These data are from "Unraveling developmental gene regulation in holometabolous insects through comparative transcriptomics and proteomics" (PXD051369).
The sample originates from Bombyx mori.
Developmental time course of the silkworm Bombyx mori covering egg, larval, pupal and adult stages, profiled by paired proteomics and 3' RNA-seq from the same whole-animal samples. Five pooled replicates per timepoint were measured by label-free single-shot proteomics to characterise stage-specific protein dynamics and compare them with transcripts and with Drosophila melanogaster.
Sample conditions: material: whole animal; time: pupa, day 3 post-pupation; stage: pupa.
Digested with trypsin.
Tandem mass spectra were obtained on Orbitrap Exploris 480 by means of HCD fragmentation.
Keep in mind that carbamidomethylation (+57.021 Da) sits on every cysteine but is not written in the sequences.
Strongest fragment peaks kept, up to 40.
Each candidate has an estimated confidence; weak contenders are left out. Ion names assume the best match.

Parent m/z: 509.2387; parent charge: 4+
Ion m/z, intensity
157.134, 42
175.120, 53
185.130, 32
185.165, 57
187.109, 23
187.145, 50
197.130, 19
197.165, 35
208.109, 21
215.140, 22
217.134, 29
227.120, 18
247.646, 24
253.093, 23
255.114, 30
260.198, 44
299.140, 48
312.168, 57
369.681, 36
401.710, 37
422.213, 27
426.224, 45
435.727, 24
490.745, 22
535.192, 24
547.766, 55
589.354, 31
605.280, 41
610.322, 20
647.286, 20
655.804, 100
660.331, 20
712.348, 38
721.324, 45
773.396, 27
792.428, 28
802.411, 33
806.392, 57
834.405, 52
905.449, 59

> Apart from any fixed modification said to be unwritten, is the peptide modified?
Nope.

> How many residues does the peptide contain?
It contains 16 residues.

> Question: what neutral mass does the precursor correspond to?
From (m/z − 1.00728) × 4 we get 2032.926 Da.

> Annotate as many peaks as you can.
y1 175.12, y3++ 247.65, y4++ 312.17, y5++ 369.68, y6++ 426.22, y7++ 490.75, y8++ 547.77, y9++ 605.28, y10++ 655.80, y11++ 712.35, y5-NH3 721.32, y6-NH3 834.41, y10-NH3++ 647.29, int(IT-CO) 187.15, int(IT-H2O) 197.13, int(IT) 215.14, int(DH) 253.09

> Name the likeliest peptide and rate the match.
NPFDHITDNEIDEYRR (confidence 99%)

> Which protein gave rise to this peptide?
Class II aldolase/adducin N-terminal domain-containing protein (A0A8R2RAS1), residues 558 to 573 (other genes whose proteins hold it: 13).

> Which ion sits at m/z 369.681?
Peak m/z 369.681 -> y5++: the last 5 residues (DEYRR), charge 2+.